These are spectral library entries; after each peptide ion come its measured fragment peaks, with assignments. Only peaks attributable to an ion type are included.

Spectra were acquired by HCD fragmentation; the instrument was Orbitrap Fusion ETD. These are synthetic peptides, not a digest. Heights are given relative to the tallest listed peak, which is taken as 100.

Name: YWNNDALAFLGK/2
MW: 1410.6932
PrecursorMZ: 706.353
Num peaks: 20
120.081 32 immonium F
129.102 70 y(1)-H2O
136.076 63 immonium Y
147.113 36 y(1)
159.092 35 immonium W
186.124 8 y(2)-H2O
204.134 48 y(2)
233.166 7 int(FL-CO)
261.159 22 int(FL)
317.218 29 y(3)
322.154 67 a(2)
350.151 58 b(2)
464.285 23 y(4)
535.326 27 y(5)
648.406 11 y(6)
719.452 33 y(7)
834.472 24 y(8)
948.514 26 y(9)
949.532 10 y(9)+i
1062.561 100 y(10)
Confidence: confident

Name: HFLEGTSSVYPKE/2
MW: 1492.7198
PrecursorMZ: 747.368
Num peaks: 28
110.071 38 immonium H
136.075 18 immonium Y
226.155 70 int(PK)
257.140 39 a(2)
276.155 18 y(2)
285.134 77 b(2)
373.209 100 y(3)
380.208 20 b(3)-H2O
389.219 4 int(YPK)
398.218 11 b(3)
527.258 14 b(4)
536.271 30 y(4)
738.367 48 precursor-H2O^2
754.348 5 b(7)-H2O
772.360 4 b(7)
841.382 11 b(8)-H2O
859.386 10 b(8)
930.478 4 a(9)
940.454 24 b(9)-H2O
958.472 23 b(9)
959.461 5 b(9)+i
967.486 19 y(9)
1093.534 12 a(10)
1096.510 18 y(10)
1103.507 16 b(10)-H2O
1121.531 56 b(10)
1209.601 40 y(11)
1356.667 16 y(12)
Confidence: confident

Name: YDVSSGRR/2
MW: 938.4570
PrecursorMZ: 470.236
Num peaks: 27
112.087 3 immonium R-NH3
136.076 18 immonium Y
175.119 11 y(1)
187.108 2 int(VS)
238.140 1 y(4)^2
251.102 8 a(2)
279.097 19 b(2)
281.657 5 y(5)^2
322.185 5 y(6)-H2O^2
322.682 2 y(6)-H2O^2+i
331.190 100 y(6)^2
371.215 1 y(3)-NH3
378.166 2 b(3)
380.192 2 y(7)-NH3^2
388.241 1 y(3)
388.704 7 y(7)^2
458.247 5 y(4)-NH3
461.230 12 precursor-H2O^2
475.273 4 y(4)
544.295 2 y(5)-H2O
545.280 13 y(5)-NH3
562.306 10 y(5)
644.348 9 y(6)-NH3
661.373 4 y(6)
759.374 7 y(7)-NH3
765.351 4 b(7)
776.400 3 y(7)
Confidence: confident

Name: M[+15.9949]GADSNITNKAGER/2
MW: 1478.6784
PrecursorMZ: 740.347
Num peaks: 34
175.119 7 y(1)
205.064 12 b(2)
212.103 1 b(3)-CH4SO
248.106 1 a(3)
276.101 9 b(3)
327.130 3 b(4)-CH4SO
361.183 10 y(3)
391.129 10 b(4)
432.220 13 y(4)
478.161 2 b(5)
545.287 12 y(10)^2
560.318 5 y(5)
592.203 3 b(6)
602.799 5 y(11)^2
638.317 6 y(12)^2
641.293 4 b(7)-CH4SO
666.828 6 y(13)^2
674.360 9 y(6)
677.299 2 a(7)
705.288 5 b(7)
708.347 100 precursor-CH4SO^2
731.342 15 precursor-H2O^2
731.836 22 precursor-NH3^2
758.385 1 y(7)-NH3
775.406 27 y(7)
888.492 9 y(8)
1002.526 9 y(9)
1055.509 1 b(11)-CH4SO
1072.538 1 y(10)-NH3
1089.564 13 y(10)
1119.513 1 b(11)
1187.567 2 y(11)-NH3
1204.589 15 y(11)
1275.638 3 y(12)
Confidence: confident

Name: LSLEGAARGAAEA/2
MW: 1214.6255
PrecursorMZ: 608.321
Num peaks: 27
102.054 8 immonium E
173.128 23 a(2)
183.113 6 b(2)-H2O
201.087 25 y(2)-H2O
201.123 34 b(2)
215.139 15 int(LE-CO)
243.133 16 int(LE)
290.132 4 y(3)
296.197 28 b(3)-H2O
314.206 6 b(3)
330.164 8 int(SLE)
443.252 8 b(4)
508.262 5 y(11)^2
574.292 9 y(6)
599.314 11 precursor-H2O^2
645.325 19 y(7)
716.369 15 y(8)
773.390 100 y(9)
798.443 6 b(8)
884.430 9 y(10)-H2O
898.499 5 a(10)
902.433 67 y(10)
926.504 12 b(10)
969.537 6 a(11)
997.535 14 b(11)
1015.520 25 y(11)
1102.548 23 y(12)
Confidence: confident

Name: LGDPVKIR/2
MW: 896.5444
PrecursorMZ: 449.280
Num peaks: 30
143.118 5 a(2)
169.133 9 int(PV-CO)
171.113 14 b(2)
173.055 2 int(GD)
175.119 13 y(1)
185.092 2 int(DP-CO)
197.128 5 int(PV)
213.087 2 int(DP)
270.110 1 int(GDP)
286.140 19 b(3)
288.204 7 y(2)
306.713 100 y(5)^2
325.225 1 int(PVK)
355.223 3 y(6)-H2O^2
355.714 2 y(6)-NH3^2
364.227 19 y(6)^2
383.193 2 b(4)
392.738 30 y(7)^2
399.270 1 y(3)-NH3
416.298 23 y(3)
438.311 1 int(PVKI)
482.260 2 b(5)
515.367 15 y(4)
595.398 3 y(5)-NH3
610.357 1 b(6)
612.419 93 y(5)
727.447 11 y(6)
766.451 3 y(7)-H2O
767.445 2 y(7)-NH3
784.468 30 y(7)
Confidence: confident